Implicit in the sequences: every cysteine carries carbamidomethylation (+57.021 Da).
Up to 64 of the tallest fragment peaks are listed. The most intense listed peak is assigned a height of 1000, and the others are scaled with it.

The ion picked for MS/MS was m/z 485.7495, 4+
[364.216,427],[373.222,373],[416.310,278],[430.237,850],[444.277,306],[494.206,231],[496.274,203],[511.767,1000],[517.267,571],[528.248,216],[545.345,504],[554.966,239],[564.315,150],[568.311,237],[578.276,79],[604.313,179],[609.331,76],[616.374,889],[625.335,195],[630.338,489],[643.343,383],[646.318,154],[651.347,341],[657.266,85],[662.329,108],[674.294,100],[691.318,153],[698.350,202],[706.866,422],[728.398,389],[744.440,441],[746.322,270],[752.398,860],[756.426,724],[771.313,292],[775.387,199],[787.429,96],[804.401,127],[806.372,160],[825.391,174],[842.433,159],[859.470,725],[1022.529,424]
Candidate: NYLHYNLYDQAEKLR
ID confidence: very strong, 99%
Could also be: -
Mods: none
Chemical formula: C88H130N24O26
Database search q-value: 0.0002
Precursor neutral mass: 1938.969 Da
Residues the ladder does not order: N1-Y2, E12-R15
Assignments:
364.216 y6-NH3++
430.237 y7++
511.767 y8++
517.267 y12+++
528.248 b4
545.345 y4
554.966 y13+++
568.311 y9++
616.374 y5
625.335 y10++
674.294 b5-NH3
691.318 b5
698.350 y11-NH3++
706.866 y11++
744.440 y6
775.387 y12++
842.433 y7-NH3
859.470 y7
1022.529 y8

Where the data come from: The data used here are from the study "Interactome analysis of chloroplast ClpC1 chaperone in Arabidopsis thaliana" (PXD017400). The sample derives from Arabidopsis thaliana. Experimental condition: material: rosette leaf, StrepTactin affinity eluate. Digestion protease: trypsin. Data acquired on Q Exactive.